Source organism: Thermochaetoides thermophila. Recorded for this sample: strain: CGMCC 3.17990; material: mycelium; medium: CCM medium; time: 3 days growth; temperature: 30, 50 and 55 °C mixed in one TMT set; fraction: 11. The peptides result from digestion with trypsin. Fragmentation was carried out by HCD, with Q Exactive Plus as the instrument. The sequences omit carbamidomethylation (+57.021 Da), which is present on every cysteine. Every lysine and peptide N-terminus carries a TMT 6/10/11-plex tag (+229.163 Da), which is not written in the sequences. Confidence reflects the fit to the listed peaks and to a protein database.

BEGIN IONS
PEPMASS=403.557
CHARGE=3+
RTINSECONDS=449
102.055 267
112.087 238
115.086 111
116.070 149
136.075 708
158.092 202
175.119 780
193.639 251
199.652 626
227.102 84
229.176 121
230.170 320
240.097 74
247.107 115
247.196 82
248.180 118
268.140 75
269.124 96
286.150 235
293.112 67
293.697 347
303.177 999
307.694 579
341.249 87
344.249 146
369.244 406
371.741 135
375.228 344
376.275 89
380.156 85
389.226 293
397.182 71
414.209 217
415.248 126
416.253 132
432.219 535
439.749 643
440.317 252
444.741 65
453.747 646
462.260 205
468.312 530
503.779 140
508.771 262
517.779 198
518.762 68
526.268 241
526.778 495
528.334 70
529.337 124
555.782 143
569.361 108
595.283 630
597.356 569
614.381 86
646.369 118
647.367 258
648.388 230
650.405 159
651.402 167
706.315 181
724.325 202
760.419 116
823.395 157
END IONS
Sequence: RVEYEQR
Reliability: very strong
Alternatives: none
Modifications: only the fixed ones
Elemental formula: C49[13C]4H86N15[15N]O16
Matched intensity: 57%
Backbone bonds with an ion: 6 of 6
Protein: J domain-containing protein (CTHT_0047810, G0SAU4)
Species: Chaetomium thermophilum
Neutral mass: 1207.649 Da
Residues the ladder does not order: none
Peak assignments: {"immonium E": 102.055, "immonium R-NH3": 112.087, "immonium Y": 136.075, "y1-NH3": 158.092, "y1": 175.119, "b1++": 193.639, "intact tag": 230.170, "y2-NH3": 286.150, "int EY": 293.112, "y2": 303.177, "b3++": 307.694, "b4++": 389.226, "y3-H2O": 414.209, "y3": 432.219, "b5-H2O++": 444.741, "b5++": 453.747, "b2-NH3": 468.312, "b6-H2O++": 508.771, "b6++": 517.779, "y4": 595.283, "b3-NH3": 597.356, "b3": 614.381, "y5-H2O": 706.315, "y5": 724.325, "b4-NH3": 760.419, "y6": 823.395}